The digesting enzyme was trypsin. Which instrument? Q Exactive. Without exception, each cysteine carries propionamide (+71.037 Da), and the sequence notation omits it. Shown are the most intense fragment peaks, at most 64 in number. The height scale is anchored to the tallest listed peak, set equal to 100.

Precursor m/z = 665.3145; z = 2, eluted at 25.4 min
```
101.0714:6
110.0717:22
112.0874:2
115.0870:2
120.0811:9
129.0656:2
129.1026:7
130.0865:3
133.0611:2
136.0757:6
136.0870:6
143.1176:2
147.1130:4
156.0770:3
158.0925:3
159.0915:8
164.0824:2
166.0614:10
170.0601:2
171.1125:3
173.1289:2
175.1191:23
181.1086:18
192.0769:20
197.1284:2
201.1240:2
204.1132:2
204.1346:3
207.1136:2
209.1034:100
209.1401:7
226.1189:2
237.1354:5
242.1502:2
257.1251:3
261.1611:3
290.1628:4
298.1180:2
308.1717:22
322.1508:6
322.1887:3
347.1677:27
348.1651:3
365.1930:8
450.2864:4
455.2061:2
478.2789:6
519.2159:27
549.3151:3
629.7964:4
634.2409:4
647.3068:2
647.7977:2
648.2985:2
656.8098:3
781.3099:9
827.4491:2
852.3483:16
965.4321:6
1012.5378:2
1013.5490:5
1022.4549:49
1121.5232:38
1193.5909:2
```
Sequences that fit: {"AHVGLAFDGDGDR": "99%"}
Mods: none
Molecular formula: C56H84N18O20
Error: +2.6 ppm
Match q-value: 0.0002
Measured neutral mass: 1328.614 Da
Residues whose order the peaks leave open: G9-D10, G11-D12
Peak identities:
110.0717: immonium H
112.0874: immonium R-NH3
120.0811: immonium F
143.1176: internal-GL-CO
158.0925: y1-NH3
171.1125: internal-GL
175.1191: y1
181.1086: a2
209.1034: b2
209.1401: internal-HV-CO
237.1354: internal-HV
242.1502: internal-GLA
290.1628: b3-H2O
308.1717: b3
347.1677: y3
365.1930: b4
478.2789: b5
519.2159: y5
549.3151: b6
629.7964: y12²⁺
634.2409: y6
781.3099: y7
852.3483: y8
965.4321: y9
1022.4549: y10
1121.5232: y11